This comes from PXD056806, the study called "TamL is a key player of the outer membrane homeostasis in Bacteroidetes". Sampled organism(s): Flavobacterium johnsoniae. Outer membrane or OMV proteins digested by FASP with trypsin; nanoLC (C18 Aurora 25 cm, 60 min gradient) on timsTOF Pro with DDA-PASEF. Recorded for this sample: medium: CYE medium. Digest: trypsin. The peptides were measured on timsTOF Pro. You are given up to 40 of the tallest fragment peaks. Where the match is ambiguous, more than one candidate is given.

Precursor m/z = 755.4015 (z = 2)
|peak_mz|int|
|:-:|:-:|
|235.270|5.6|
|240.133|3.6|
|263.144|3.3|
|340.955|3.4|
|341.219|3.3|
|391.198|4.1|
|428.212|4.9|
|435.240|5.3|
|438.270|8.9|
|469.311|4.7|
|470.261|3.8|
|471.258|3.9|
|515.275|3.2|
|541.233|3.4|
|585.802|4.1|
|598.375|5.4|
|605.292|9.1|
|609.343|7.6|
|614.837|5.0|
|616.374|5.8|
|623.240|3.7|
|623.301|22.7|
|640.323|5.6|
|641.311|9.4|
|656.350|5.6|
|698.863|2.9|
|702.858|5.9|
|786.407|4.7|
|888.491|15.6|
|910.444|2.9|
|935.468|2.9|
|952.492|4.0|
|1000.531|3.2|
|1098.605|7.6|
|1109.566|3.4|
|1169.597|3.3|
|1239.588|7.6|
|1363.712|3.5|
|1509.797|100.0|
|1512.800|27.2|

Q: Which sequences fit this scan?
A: LVQKFGDVPYTDK [99%]

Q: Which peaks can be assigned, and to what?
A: {"b3": 341.219, "b8-H2O²⁺": 435.240, "b4": 469.311, "b5-H2O": 598.375, "y5-H2O": 605.292, "b5": 616.374, "y5": 623.301, "y11-H2O²⁺": 640.323, "y12²⁺": 698.863, "y10": 1169.597, "b12": 1363.712, "parent": 1509.797}

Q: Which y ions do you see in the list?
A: y5, y10 and y12.